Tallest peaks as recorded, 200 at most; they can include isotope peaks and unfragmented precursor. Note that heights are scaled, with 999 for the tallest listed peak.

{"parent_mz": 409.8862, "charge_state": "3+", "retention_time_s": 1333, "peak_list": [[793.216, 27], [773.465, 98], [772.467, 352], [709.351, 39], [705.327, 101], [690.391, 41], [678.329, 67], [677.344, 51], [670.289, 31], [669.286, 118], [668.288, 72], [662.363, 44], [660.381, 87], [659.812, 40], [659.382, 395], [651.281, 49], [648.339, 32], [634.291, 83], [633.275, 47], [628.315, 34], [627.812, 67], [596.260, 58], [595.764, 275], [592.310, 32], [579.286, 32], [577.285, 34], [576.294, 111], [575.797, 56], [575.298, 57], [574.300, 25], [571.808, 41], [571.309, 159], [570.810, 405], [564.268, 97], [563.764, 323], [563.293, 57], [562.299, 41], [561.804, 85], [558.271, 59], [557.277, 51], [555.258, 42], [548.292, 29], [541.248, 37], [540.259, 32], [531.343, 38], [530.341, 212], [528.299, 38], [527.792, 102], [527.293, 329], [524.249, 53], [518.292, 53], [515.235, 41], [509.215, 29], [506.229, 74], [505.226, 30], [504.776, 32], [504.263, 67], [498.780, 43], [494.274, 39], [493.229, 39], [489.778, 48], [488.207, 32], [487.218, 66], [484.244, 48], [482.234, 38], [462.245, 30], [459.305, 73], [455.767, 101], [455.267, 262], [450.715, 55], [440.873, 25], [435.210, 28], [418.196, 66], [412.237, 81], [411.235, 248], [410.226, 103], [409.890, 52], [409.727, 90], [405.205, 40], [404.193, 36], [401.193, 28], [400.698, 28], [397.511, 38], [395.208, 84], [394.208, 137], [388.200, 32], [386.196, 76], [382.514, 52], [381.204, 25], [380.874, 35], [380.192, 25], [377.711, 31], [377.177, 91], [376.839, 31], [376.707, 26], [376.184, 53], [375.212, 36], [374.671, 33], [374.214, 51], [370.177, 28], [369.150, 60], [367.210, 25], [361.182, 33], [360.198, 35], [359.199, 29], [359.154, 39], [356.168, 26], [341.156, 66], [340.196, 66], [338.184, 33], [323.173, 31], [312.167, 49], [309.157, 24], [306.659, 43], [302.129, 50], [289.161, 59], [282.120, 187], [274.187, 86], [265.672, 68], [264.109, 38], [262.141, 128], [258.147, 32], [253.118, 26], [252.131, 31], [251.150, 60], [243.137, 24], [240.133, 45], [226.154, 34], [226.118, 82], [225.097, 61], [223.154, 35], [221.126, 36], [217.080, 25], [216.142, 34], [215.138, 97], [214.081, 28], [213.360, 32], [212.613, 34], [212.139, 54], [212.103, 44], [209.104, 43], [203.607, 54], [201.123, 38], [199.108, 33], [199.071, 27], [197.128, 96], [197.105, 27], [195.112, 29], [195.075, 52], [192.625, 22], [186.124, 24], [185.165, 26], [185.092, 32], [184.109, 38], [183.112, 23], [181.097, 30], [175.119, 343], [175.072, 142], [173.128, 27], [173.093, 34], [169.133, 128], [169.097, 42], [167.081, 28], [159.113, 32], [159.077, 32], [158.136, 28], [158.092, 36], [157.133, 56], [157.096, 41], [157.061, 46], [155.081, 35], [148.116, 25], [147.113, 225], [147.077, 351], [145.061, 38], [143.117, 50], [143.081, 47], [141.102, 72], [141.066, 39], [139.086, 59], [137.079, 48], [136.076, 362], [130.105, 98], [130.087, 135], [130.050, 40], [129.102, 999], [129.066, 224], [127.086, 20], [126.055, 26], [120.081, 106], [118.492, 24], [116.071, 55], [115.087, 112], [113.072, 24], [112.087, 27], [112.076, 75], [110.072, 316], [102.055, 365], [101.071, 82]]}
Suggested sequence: SSGSHLEAK[Carbamidomethyl]VR [probable, 90%]
Modified residues: carbamidomethylation on K9
Cleavages seen: 10 of 10
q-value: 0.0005
Observed mass: 1226.637 Da
Order taken from the database: none
Matched peaks: 570.810 = y10 2+; 659.382 = y5; 102.055 = immonium E; 772.467 = y6; 147.077 = a2; 175.119 = y1; 527.293 = y9 2+; 110.072 = immonium H; 455.267 = y7 2+; 530.341 = y4; 282.120 = int GSH; 571.309 = y10 2+ isotope; 175.072 = b2; 527.792 = y9 2+ isotope; 455.767 = y7 2+ isotope; 773.465 = y6 isotope; 660.381 = y5 isotope; 274.187 = y2; 561.804 = y10-H2O 2+; 459.305 = y3; 265.672 = y4 2+; 369.150 = int SGSH; 518.292 = y9-H2O 2+; 489.778 = y8-H2O 2+; 157.061 = b2-H2O; 498.780 = y8 2+; 571.808 = y10 2+ 2nd isotope; 264.109 = int GSH-H2O; 528.299 = y9 2+ 2nd isotope; 531.343 = y4 isotope; 158.092 = y1-NH3; 380.874 = y10 3+; 338.184 = int SHL; 214.081 = b3-H2O; 112.087 = immonium R-NH3; 380.192 = int HLE; 381.204 = y10 3+ isotope

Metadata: organism=Mus musculus. Conditions of this sample: genotype: wild type; material: lung; extract: integral membrane fraction (carbonate-extracted); time: adult. Proteolysis: trypsin.